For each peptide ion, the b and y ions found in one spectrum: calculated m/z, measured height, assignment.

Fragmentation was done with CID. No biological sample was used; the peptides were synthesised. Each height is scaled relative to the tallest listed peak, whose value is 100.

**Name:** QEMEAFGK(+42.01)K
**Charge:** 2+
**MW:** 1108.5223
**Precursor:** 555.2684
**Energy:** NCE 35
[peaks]
[258.108, 9.0] = b2
[261.158, 17.0] = y4^2
[317.218, 7.0] = y2
[374.240, 100.0] = y3
[389.149, 4.0] = b3
[426.718, 19.0] = y7^2
[482.216, 4.0] = b8^2
[491.239, 4.0] = y8^2
[518.192, 5.0] = b4
[521.308, 73.0] = y4
[589.229, 4.0] = b5
[592.345, 64.0] = y5
[721.388, 29.0] = y6
[736.297, 5.0] = b6
[793.319, 3.0] = b7
[852.428, 29.0] = y7
[963.424, 14.0] = b8
[981.471, 5.0] = y8
//

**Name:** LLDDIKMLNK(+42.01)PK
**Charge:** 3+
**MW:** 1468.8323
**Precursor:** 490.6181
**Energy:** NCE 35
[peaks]
[227.175, 8.0] = b2
[342.202, 1.0] = b3
[457.229, 4.0] = b4
[471.770, 14.0] = b8^2
[507.312, 12.0] = y8^2
[528.314, 2.0] = y4
[564.826, 4.0] = y9^2
[622.339, 100.0] = y10^2
[678.881, 17.0] = y11^2
[772.439, 1.0] = y6
//

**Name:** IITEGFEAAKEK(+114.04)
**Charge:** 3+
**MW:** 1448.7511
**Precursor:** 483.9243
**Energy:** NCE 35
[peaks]
[227.175, 14.0] = b2
[261.156, 2.0] = y1
[295.169, 1.0] = y4^2
[328.223, 2.0] = b3
[330.687, 2.0] = y5^2
[390.198, 2.0] = y2
[457.266, 3.0] = b4
[468.743, 4.0] = y7^2
[497.254, 3.0] = y8^2
[514.287, 1.0] = b5
[518.293, 6.0] = y3
[530.787, 1.0] = b10^2
[561.775, 5.0] = y9^2
[589.330, 6.0] = y4
[595.309, 19.0] = b11^2
[612.299, 100.0] = y10^2
[660.367, 8.0] = y5
[661.356, 3.0] = b6
[668.841, 18.0] = y11^2
[789.410, 2.0] = y6
[790.398, 2.0] = b7
//

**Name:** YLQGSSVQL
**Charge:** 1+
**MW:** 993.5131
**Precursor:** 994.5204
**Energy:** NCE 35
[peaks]
[359.229, 1.1] = y3
[405.213, 9.9] = b3
[446.261, 2.2] = y4
[462.235, 6.6] = b4
[533.293, 4.4] = y5
[549.267, 12.1] = b5
[590.314, 18.7] = y6
[636.299, 15.4] = b6
[718.373, 62.6] = y7
[735.367, 85.7] = b7
[831.457, 3.3] = y8
[863.426, 100.0] = b8
//

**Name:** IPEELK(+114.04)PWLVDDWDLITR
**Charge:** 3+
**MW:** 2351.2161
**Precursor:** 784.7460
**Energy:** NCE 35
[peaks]
[276.167, 8.0] = y2
[340.187, 3.0] = b3
[389.251, 11.0] = y3
[469.229, 15.0] = b4
[502.335, 20.0] = y4
[517.251, 1.0] = y8^2
[554.295, 27.0] = b8^2
[566.785, 7.0] = y9^2
[582.313, 24.0] = b5
[610.837, 42.0] = b9^2
[617.362, 33.0] = y5
[623.327, 5.0] = y10^2
[660.372, 31.0] = b10^2
[716.367, 1.0] = y11^2
[717.885, 17.0] = b11^2
[764.893, 57.0] = y12^2
[775.398, 8.0] = b12^2
[803.441, 33.0] = y6
[824.451, 42.0] = b6
[868.438, 10.0] = b13^2
[885.962, 19.0] = y13^2
[918.468, 36.0] = y7
[921.504, 2.0] = b7
[925.952, 11.0] = b14^2
[942.504, 4.0] = y14^2
[982.494, 8.0] = b15^2
[1007.026, 4.0] = y15^2
[1033.495, 100.0] = y8
[1039.036, 3.0] = b16^2
[1071.547, 13.0] = y16^2
[1089.560, 3.0] = b17^2
[1107.583, 11.0] = b8
[1120.073, 10.0] = y17^2
[1132.563, 69.0] = y9
[1220.667, 10.0] = b9
[1245.647, 11.0] = y10
[1319.736, 2.0] = b10
[1528.779, 5.0] = y12
//

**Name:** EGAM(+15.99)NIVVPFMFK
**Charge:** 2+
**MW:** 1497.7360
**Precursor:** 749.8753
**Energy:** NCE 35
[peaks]
[294.181, 3.0] = y2
[405.144, 2.0] = b4
[425.222, 2.0] = y3
[519.187, 2.0] = b5
[572.290, 2.0] = y4
[621.325, 5.0] = y10^2
[632.271, 9.0] = b6
[656.843, 2.0] = y11^2
[669.343, 100.0] = y5
[685.354, 16.0] = y12^2
[731.339, 14.0] = b7
[768.411, 41.0] = y6
[830.408, 24.0] = b8
[867.480, 72.0] = y7
[980.564, 9.0] = y8
[1094.607, 9.0] = y9
[1205.569, 2.0] = b11
[1352.638, 2.0] = b12
//

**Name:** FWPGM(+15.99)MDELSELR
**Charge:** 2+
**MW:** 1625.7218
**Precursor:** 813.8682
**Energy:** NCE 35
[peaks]
[334.155, 3.0] = b2
[635.265, 2.0] = b5
[647.294, 100.0] = y11^2
[740.334, 2.0] = y12^2
[746.404, 2.0] = y6
[1293.581, 12.0] = y11
//

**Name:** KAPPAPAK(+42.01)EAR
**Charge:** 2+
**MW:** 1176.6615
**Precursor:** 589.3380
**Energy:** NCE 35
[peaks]
[246.156, 2.0] = y2
[441.246, 2.0] = y8^2
[489.772, 100.0] = y9^2
[525.291, 9.0] = y10^2
[545.304, 1.0] = y4
[713.394, 3.0] = y6
[881.484, 6.0] = y8
[932.520, 2.0] = b9
[978.537, 4.0] = y9
[1049.574, 3.0] = y10
//

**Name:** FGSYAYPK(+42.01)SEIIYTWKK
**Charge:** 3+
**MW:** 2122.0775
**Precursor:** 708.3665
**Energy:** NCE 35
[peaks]
[205.097, 2.0] = b2
[275.208, 1.0] = y2
[292.129, 6.0] = b3
[419.745, 1.0] = y6^2
[455.193, 3.0] = b4
[461.287, 1.0] = y3
[476.287, 1.0] = y7^2
[526.230, 7.0] = b5
[540.808, 1.0] = y8^2
[562.335, 11.0] = y4
[584.324, 2.0] = y9^2
[643.309, 2.0] = b11^2
[669.377, 2.0] = y10^2
[689.293, 6.0] = b6
[699.851, 4.0] = b12^2
[717.903, 25.0] = y11^2
[725.398, 5.0] = y5
[781.382, 8.0] = b13^2
[799.435, 61.0] = y12^2
[831.906, 5.0] = b14^2
[834.953, 100.0] = y13^2
[838.482, 10.0] = y6
[916.485, 54.0] = y14^2
[951.566, 5.0] = y7
[956.451, 1.0] = b8
[960.001, 71.0] = y15^2
[988.512, 33.0] = y16^2
[1167.641, 3.0] = y9
//

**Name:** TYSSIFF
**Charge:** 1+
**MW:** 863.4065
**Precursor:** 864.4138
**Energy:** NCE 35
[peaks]
[265.118, 6.2] = b2
[313.155, 7.4] = y2
[352.150, 4.9] = b3
[426.239, 6.2] = y3
[439.182, 4.9] = b4
[513.271, 7.4] = y4
[552.266, 72.9] = b5
[600.303, 18.5] = y5
[699.335, 100.0] = b6
[763.366, 4.9] = y6
//

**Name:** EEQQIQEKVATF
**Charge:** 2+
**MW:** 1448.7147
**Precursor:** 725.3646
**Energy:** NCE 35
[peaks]
[267.134, 30.4] = y2
[338.171, 7.6] = y3
[387.151, 3.3] = b3
[437.239, 2.2] = y4
[507.249, 3.3] = b8^2
[515.210, 4.3] = b4
[556.783, 17.4] = b9^2
[565.334, 18.5] = y5
[592.301, 35.9] = b10^2
[596.322, 7.6] = y10^2
[628.294, 37.0] = b5
[642.825, 100.0] = b11^2
[660.843, 7.6] = y11^2
[694.377, 17.4] = y6
[756.352, 9.8] = b6
[822.436, 28.3] = y7
[885.395, 15.2] = b7
[935.520, 8.7] = y8
[1013.490, 6.5] = b8
[1063.578, 3.3] = y9
[1112.558, 32.6] = b9
[1183.595, 58.7] = b10
[1284.643, 1.1] = b11
//

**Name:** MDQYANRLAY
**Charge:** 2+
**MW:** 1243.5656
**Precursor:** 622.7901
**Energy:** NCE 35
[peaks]
[182.081, 5.0] = y1
[247.075, 4.0] = b2
[253.118, 12.0] = y2
[366.202, 3.0] = y3
[375.133, 7.0] = b3
[440.193, 5.0] = b7^2
[496.735, 11.0] = b8^2
[499.756, 8.0] = y8^2
[522.303, 7.0] = y4
[532.253, 100.0] = b9^2
[538.197, 6.0] = b4
[557.270, 5.0] = y9^2
[609.234, 5.0] = b5
[636.346, 12.0] = y5
[707.383, 18.0] = y6
[723.277, 2.0] = b6
[870.447, 12.0] = y7
[879.378, 9.0] = b7
[992.462, 25.0] = b8
[998.505, 3.0] = y8
[1063.499, 18.0] = b9
[1113.532, 2.0] = y9
//

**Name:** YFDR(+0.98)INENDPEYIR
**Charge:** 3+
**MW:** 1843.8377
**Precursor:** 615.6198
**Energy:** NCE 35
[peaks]
[175.119, 1.0] = y1
[226.137, 3.0] = y3^2
[288.203, 12.0] = y2
[290.658, 1.0] = y4^2
[311.139, 7.0] = b2
[339.184, 72.0] = y5^2
[396.698, 9.0] = y6^2
[426.166, 5.0] = b3
[451.266, 21.0] = y3
[453.719, 8.0] = y7^2
[470.214, 10.0] = b7^2
[518.241, 8.0] = y8^2
[527.235, 17.0] = b8^2
[575.262, 68.0] = y9^2
[580.309, 21.0] = y4
[583.251, 82.0] = b4
[584.749, 64.0] = b9^2
[631.804, 7.0] = y10^2
[633.275, 2.0] = b10^2
[677.362, 100.0] = y5
[696.335, 39.0] = b5
[697.797, 16.0] = b11^2
[710.347, 6.0] = y11^2
[767.860, 22.0] = y12^2
[779.328, 10.0] = b12^2
[792.389, 19.0] = y6
[810.378, 10.0] = b6
[835.870, 12.0] = b13^2
[841.394, 7.0] = y13^2
[906.432, 6.0] = y7
[939.421, 7.0] = b7
[1035.474, 1.0] = y8
[1053.464, 6.0] = b8
[1168.491, 31.0] = b9
//